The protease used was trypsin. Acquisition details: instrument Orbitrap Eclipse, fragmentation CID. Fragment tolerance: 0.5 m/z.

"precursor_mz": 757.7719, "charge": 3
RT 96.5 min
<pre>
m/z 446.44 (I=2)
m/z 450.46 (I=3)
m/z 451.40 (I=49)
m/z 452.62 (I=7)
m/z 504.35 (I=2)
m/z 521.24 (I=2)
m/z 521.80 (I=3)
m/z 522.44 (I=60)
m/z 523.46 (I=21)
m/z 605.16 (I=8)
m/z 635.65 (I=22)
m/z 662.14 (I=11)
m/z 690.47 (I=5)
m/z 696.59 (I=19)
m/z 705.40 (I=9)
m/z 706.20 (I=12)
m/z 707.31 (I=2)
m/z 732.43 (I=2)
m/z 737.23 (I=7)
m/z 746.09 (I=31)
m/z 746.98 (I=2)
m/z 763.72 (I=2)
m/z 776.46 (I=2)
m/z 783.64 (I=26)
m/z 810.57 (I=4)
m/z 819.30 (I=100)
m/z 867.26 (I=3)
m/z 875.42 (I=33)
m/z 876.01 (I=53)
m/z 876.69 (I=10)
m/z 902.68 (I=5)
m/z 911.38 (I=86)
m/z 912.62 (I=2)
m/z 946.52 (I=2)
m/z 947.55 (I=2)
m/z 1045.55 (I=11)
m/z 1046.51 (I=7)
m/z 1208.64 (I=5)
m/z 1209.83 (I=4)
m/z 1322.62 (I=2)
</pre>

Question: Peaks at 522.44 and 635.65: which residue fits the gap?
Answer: Measured gap 113.21 versus residue mass 113.08: a match to leucine or isoleucine (L/I).

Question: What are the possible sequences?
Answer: (tmtpro)-GQTVQQVYNSVGALAK(tmtpro)
Reliability: very high, 99%

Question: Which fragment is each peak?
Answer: y1 = 451.40, y2-H2O = 504.35, y2 = 522.44, y2 isotope = 523.46, y3 = 635.65, b9++ = 662.14, b4 = 690.47, b10-H2O++ = 696.59, b10++ = 705.40, b11-H2O++ = 746.09, y5 = 763.72, b12++ = 783.64, b13++ = 819.30, b14++ = 875.42, b15++ = 911.38, b6 = 946.52, b7 = 1045.55, b7 isotope = 1046.51, b8 = 1208.64, b8 isotope = 1209.83, b9 = 1322.62

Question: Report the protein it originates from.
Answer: Myosin-4 (Myh4, Q5SX39), residues 417 to 432; it is shared, with other genes numbering 1.

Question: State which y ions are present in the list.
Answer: y1, y2, y3 and y5.